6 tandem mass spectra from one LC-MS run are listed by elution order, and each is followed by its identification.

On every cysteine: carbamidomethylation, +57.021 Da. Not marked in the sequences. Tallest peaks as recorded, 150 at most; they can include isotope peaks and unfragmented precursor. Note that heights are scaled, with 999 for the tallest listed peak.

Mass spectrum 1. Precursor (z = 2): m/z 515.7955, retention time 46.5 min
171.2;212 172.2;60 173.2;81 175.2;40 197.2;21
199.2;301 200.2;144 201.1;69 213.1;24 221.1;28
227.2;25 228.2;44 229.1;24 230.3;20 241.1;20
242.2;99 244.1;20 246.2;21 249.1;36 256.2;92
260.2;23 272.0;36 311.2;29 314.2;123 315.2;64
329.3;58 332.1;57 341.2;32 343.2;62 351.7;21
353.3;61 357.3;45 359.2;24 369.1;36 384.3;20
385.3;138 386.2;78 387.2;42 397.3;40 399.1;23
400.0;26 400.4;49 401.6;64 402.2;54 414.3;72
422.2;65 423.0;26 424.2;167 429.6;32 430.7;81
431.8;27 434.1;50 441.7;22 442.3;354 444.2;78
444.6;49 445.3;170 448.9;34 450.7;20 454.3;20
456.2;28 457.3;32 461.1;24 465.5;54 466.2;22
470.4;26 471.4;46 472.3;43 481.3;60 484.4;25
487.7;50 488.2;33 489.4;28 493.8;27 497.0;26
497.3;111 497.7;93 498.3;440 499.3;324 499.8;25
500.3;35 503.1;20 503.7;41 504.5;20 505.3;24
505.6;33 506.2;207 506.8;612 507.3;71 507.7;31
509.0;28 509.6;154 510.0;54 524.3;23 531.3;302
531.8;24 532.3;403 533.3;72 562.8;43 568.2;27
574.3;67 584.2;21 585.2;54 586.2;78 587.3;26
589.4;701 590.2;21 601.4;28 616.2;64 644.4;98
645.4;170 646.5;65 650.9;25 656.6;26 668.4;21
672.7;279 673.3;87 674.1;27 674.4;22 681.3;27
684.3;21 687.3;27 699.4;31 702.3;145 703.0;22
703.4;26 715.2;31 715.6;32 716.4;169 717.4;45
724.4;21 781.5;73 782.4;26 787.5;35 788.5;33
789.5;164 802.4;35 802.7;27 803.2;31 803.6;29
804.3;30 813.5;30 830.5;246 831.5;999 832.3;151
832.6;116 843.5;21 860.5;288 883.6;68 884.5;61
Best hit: VAASLGSLNAK, probability 99%
Fragment annotation: 332.1: y_3, 445.3: y_4, 532.3: y_5, 589.4: y_6, 702.3: y_7, 789.5: y_8, 860.5: y_9, 430.7: y_9 2+, 171.2: b_2, 242.2: b_3, 442.3: b_5, 813.5: b_9, 314.2: y_3-H2O, 311.2: b_4-H2O, 424.2: b_5-H2O, 506.8: prec-H2O 2+, 533.3: y_5 isotope, 590.2: y_6 isotope

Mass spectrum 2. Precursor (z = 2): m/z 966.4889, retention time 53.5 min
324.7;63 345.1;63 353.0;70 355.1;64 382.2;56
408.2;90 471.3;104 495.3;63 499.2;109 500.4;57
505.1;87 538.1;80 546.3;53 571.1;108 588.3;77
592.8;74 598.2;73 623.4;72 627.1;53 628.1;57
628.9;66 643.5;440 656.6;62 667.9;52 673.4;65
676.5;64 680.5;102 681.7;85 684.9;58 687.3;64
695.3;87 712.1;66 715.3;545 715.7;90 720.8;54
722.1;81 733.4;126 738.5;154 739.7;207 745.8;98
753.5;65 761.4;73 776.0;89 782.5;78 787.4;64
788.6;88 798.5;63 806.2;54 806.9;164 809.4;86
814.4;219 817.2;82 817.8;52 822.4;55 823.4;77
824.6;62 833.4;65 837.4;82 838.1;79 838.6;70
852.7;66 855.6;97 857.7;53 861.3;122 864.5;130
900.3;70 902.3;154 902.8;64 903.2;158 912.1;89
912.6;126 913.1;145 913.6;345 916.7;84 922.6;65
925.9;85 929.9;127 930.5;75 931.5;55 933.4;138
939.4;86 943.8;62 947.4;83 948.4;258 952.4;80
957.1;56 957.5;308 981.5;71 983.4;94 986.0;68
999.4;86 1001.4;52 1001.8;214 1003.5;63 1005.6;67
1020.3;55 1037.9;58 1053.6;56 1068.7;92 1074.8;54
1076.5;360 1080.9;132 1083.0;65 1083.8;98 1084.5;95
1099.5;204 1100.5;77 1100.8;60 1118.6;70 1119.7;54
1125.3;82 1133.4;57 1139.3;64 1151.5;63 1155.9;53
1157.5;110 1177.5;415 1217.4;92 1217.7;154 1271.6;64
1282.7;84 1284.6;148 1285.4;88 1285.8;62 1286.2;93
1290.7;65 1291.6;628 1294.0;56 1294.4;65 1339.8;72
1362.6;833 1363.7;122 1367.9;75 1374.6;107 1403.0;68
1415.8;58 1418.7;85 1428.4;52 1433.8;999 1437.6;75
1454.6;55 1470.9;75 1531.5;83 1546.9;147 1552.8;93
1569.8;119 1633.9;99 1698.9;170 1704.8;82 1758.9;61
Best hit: VQASIAANTYVVSGHAESK, probability 99%
Fragment annotation: 571.1: y_5, 715.3: y_7, 814.4: y_8, 913.6: y_9, 1076.5: y_10, 1177.5: y_11, 1291.6: y_12, 1362.6: y_13, 1433.8: y_14, 1546.9: y_15, 1633.9: y_16, 1704.8: y_17, 499.2: b_5, 1118.6: b_11, 1217.7: b_12, 1569.8: b_16, 1698.9: b_17, 345.1: y_3-H2O, 1415.8: y_14-H2O, 623.4: b_7-H2O, 738.5: b_8-NH3, 1552.8: b_16-NH3, 471.3: a_5, 957.5: prec-H2O 2+, 1119.7: b_11 isotope, 1363.7: y_13 isotope

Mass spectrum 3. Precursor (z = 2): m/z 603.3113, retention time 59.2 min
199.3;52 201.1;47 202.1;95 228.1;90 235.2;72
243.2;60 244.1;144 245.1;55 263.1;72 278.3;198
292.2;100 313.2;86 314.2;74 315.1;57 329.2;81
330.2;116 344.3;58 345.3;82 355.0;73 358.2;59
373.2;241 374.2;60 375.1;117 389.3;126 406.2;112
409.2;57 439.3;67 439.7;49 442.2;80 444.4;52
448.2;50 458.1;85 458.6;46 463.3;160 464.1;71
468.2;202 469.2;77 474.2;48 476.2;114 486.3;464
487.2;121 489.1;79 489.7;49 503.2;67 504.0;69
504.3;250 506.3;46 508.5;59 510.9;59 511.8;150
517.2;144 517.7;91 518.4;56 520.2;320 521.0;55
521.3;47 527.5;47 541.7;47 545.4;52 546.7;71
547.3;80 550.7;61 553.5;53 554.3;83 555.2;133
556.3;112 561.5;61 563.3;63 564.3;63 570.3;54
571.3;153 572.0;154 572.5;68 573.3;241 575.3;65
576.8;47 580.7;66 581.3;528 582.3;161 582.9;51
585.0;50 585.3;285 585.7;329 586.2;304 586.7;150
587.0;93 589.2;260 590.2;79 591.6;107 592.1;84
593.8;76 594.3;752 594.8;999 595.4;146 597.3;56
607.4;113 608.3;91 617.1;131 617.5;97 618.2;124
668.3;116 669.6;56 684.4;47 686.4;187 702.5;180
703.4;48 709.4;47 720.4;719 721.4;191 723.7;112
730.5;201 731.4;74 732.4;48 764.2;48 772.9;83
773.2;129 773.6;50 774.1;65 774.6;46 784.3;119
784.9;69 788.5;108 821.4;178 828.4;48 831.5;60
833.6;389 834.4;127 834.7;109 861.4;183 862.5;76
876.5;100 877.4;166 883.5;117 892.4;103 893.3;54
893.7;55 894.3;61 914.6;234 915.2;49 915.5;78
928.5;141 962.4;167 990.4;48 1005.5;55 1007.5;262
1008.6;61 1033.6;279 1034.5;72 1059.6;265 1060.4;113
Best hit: TAAELISNQMK, probability 99%
Fragment annotation: 278.3: y_2, 406.2: y_3, 520.2: y_4, 607.4: y_5, 720.4: y_6, 833.6: y_7, 962.4: y_8, 1033.6: y_9, 517.2: y_9 2+, 244.1: b_3, 373.2: b_4, 486.3: b_5, 686.4: b_7, 928.5: b_9, 1059.6: b_10, 581.3: b_6-H2O, 345.3: a_4, 594.3: prec-H2O 2+, 374.2: b_4 isotope, 487.2: b_5 isotope, 582.3: b_6-H2O isotope, 721.4: y_6 isotope, 1034.5: y_9 isotope, 1060.4: b_10 isotope

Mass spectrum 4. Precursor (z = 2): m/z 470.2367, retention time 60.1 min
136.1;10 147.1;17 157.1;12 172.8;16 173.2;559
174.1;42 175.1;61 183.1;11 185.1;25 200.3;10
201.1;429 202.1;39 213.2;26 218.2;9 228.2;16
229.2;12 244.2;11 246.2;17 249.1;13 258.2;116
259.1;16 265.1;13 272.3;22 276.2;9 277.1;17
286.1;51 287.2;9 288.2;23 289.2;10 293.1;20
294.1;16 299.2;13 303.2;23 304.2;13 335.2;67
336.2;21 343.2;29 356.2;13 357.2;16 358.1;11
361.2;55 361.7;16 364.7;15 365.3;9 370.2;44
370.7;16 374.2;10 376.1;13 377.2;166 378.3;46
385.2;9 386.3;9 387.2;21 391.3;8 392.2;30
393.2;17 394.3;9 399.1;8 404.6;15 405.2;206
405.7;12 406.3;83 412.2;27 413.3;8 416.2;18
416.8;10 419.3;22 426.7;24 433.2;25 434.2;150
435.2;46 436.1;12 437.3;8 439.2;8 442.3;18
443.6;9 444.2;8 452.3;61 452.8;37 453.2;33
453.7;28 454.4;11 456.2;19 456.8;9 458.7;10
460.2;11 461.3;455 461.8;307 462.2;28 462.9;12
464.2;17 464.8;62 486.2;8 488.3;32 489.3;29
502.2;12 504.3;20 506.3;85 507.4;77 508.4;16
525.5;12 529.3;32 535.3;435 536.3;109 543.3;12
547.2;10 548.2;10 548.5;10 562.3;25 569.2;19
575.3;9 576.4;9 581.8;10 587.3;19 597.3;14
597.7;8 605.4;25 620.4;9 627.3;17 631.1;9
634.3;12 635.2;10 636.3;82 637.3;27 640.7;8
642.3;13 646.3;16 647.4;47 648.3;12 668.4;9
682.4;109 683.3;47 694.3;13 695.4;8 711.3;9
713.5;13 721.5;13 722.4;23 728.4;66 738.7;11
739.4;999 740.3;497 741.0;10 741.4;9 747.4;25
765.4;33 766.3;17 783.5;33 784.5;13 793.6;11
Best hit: SLGFTVCR, probability 99%
Fragment annotation: 175.1: y_1, 335.2: y_2, 434.2: y_3, 535.3: y_4, 682.4: y_5, 739.4: y_6, 201.1: b_2, 258.2: b_3, 405.2: b_4, 506.3: b_5, 605.4: b_6, 765.4: b_7, 722.4: y_6-NH3, 387.2: b_4-H2O, 488.3: b_5-H2O, 747.4: b_7-H2O, 173.2: a_2, 377.2: a_4, 461.3: prec-H2O 2+, 435.2: y_3 isotope, 536.3: y_4 isotope, 683.3: y_5 isotope, 740.3: y_6 isotope, 766.3: b_7 isotope

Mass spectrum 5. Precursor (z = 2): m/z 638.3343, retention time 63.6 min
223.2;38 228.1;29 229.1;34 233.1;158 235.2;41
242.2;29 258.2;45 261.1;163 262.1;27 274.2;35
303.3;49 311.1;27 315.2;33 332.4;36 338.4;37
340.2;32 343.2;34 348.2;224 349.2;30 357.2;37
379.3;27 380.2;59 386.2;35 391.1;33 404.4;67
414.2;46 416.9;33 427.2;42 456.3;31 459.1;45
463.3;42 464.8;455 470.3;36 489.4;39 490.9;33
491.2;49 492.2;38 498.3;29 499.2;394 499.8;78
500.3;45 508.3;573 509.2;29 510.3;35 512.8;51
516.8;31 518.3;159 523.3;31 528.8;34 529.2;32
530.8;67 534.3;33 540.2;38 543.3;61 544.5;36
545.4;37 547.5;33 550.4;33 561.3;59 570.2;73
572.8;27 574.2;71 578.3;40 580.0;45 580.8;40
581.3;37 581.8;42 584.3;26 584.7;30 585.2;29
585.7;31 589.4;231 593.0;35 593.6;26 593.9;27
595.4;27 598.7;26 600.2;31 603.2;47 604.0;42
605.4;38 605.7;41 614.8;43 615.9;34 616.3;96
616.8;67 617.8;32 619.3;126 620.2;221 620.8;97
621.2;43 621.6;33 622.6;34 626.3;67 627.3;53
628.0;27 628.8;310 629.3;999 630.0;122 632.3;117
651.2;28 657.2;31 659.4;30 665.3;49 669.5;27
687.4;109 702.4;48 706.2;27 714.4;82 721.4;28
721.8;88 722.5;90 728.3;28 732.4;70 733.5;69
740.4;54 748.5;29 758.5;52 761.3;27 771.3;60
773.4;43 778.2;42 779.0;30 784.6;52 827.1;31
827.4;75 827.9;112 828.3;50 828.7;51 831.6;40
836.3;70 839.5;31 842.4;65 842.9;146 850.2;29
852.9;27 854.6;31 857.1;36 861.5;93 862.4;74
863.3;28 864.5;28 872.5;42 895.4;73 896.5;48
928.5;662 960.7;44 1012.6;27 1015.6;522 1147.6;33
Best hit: LFSPEIANTQR, probability 99%
Fragment annotation: 303.3: y_2, 518.3: y_4, 589.4: y_5, 702.4: y_6, 928.5: y_8, 464.8: y_8 2+, 1015.6: y_9, 508.3: y_9 2+, 261.1: b_2, 348.2: b_3, 574.2: b_5, 687.4: b_6, 758.5: b_7, 872.5: b_8, 740.4: b_7-H2O, 233.1: a_2, 629.3: prec-H2O 2+

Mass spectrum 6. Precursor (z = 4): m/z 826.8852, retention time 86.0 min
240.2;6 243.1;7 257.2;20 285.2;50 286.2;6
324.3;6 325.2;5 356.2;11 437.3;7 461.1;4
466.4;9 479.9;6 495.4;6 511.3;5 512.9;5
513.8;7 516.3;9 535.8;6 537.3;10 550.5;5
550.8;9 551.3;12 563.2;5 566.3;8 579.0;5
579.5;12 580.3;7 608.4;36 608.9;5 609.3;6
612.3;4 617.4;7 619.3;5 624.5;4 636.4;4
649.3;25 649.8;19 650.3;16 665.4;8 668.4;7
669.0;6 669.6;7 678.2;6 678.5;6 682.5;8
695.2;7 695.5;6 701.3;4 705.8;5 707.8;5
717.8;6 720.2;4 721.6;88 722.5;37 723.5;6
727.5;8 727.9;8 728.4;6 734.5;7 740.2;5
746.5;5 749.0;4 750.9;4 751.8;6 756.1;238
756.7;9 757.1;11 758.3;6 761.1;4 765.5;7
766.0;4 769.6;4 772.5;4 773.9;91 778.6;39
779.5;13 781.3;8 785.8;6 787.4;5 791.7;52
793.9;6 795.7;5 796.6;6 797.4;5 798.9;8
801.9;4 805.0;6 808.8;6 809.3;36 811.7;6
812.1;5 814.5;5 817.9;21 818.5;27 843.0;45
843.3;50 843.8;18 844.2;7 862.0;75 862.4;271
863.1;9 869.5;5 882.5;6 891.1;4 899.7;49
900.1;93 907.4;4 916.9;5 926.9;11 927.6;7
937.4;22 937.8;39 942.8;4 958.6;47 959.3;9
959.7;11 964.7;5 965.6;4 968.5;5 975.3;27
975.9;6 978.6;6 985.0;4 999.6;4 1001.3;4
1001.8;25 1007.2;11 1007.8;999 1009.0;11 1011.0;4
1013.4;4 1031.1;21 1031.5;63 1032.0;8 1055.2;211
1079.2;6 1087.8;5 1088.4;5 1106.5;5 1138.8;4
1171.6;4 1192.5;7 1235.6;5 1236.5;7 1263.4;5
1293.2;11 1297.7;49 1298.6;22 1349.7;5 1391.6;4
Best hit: AAAAPLLLGGEEEDDEGHGAWDRPSEDAGALGK, probability 90%
Fragment annotation: 900.1: y_26 3+, 1007.8: y_29 3+, 1031.5: y_30 3+, 1055.2: y_31 3+, 285.2: b_4, 608.4: b_7, 721.6: b_8, 778.6: b_9, 791.7: b_16 2+, 257.2: a_4, 862.4: y_17 2+ or y_25 3+, 722.5: b_8 isotope, 779.5: b_9 isotope

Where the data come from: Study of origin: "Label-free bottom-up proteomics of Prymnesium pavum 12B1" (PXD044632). Species: Prymnesium parvum. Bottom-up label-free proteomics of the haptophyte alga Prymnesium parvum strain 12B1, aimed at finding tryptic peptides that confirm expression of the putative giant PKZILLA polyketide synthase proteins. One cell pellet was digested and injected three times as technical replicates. Conditions of this sample: strain: 12B1; material: lyophilized cell pellet; extract: tryptic peptides (urea/SDS lysate). The digestion used trypsin. The instrument was Orbitrap Fusion, and the fragmentation method was CID. The fragment scans are low resolution (about ±0.5 m/z).